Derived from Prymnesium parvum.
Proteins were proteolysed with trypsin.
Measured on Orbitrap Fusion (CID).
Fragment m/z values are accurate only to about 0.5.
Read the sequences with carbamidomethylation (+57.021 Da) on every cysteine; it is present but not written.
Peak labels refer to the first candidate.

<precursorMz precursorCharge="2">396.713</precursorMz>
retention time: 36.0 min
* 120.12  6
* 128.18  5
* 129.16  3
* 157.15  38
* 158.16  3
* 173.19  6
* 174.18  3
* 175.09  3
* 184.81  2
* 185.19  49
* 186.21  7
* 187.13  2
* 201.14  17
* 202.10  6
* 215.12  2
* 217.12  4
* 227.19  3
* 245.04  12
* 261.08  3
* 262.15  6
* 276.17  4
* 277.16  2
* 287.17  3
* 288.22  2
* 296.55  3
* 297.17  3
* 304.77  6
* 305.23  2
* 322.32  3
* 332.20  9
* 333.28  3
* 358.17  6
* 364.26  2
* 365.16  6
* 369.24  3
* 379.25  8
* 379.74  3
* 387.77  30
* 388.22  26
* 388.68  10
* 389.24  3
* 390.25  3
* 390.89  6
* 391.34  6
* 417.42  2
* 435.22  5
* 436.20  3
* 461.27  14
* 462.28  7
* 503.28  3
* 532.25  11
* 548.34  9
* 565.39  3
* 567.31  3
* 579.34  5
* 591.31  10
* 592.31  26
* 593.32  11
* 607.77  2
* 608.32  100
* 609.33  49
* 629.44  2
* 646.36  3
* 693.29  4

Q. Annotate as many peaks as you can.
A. immonium F 120.12, a2 157.15, b2 185.19, y2 261.08, y3 or b3 332.20, precursor-H2O^2+ 387.77, y4 or b4 461.27, b5 532.25, y5-NH3 591.31, y5 608.32, y5 13C 609.33, b6-NH3 629.44, b6 646.36

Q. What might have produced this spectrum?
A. ALFEANK
Est. probability: 95%

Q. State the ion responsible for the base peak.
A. m/z 608.32 = y5; the last 5 residues (FEANK), charge 1+.

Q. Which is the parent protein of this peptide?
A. glutamate-1-semialdehyde 2,1-aminomutase (AB1Y20_012004, A0AB34IPD1), residues 224 to 230.

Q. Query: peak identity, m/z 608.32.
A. The ion y5 accounts for m/z 608.32: the last 5 residues (FEANK), charge 1+.